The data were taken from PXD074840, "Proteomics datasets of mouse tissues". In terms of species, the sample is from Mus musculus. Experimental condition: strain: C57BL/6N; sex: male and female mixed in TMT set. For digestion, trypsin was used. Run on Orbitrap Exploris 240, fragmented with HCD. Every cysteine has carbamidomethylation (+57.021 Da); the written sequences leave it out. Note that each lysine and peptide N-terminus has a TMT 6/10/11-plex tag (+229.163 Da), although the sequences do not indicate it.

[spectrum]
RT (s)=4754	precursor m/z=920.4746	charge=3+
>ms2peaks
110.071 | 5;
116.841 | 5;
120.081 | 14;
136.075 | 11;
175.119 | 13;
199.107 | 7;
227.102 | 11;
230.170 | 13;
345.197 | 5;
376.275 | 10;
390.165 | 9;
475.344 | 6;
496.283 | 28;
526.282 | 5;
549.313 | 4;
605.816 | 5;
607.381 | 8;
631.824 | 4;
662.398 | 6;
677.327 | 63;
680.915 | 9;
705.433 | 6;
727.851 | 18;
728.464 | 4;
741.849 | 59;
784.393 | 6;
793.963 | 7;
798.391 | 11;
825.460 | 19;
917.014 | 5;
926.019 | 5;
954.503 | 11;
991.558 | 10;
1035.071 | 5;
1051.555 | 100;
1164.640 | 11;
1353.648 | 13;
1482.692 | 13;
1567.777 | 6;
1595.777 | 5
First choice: RVFIMDSCDELIPEYLNFIR
Assignment confidence: 99%
Mods: only the fixed ones | Chemical formula: C122[13C]4H196N29[15N]O35S2 | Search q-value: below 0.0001 | Taxon: Mus musculus
Identified fragments: 175.119 y1, 549.313 y4, 662.398 y5, 825.460 y6, 954.503 y7, 1051.555 y8, 526.282 y8++, 1164.640 y9, 991.558 b6, 496.283 b6++, 1353.648 b9, 677.327 b9++, 1482.692 b10, 741.849 b10++, 1595.777 b11, 798.391 b11++, 728.464 b4-NH3, 1567.777 a11, 199.107 PE-CO internal, 227.102 PE internal, 390.165 PEY internal, 120.081 imm. F, 136.075 imm. Y, 230.170 whole tag